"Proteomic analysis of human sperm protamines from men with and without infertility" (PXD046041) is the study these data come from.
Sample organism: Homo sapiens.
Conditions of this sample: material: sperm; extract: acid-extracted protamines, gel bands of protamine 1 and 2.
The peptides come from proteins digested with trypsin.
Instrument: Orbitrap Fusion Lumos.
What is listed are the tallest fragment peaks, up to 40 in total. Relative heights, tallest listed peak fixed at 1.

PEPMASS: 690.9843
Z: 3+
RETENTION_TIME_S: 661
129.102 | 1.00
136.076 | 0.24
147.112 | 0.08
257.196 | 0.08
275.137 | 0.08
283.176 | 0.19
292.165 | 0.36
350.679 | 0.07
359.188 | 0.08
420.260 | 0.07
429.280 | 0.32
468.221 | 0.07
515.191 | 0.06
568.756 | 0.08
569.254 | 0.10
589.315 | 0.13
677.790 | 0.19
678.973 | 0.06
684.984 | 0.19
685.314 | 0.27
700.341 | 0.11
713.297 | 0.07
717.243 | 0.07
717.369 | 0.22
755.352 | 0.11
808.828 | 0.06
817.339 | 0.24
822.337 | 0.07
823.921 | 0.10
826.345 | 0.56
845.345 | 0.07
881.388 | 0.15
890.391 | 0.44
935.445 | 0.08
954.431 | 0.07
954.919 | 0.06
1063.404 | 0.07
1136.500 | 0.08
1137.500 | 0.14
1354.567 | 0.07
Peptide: YKKPEC(cam)QSDW(diox)QC(cam)PGKK 0.90
Explained intensity: 90%; Bonds covered: 10 of 15; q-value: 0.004; Species: Homo sapiens; Residues whose order the peaks leave open: P4-E5, C6-Q7, S8-D9, P13-K15
Peak identities: 129.102 [y1-H2O], 136.076 [imm. Y], 147.112 [y1], 257.196 [y2-H2O], 275.137 [b2-NH3], 283.176 [PGK internal], 292.165 [b2], 350.679 [y6-NH3++], 359.188 [y6++], 420.260 [b3], 429.280 [y4], 468.221 [y7++], 515.191 [PEC(cam)Q internal], 568.756 [b9++], 569.254 [y9++], 589.315 [y5], 677.790 [b10++], 684.984 [precursor-H2O+++], 685.314 [precursor-NH3+++], 700.341 [y6-NH3], 713.297 [y11++], 717.369 [y6], 817.339 [y13-H2O++], 826.345 [y13++], 881.388 [y14-H2O++], 890.391 [y14++], 935.445 [y7], 954.431 [y15++], 1136.500 [b9], 1137.500 [y9], 1354.567 [b10]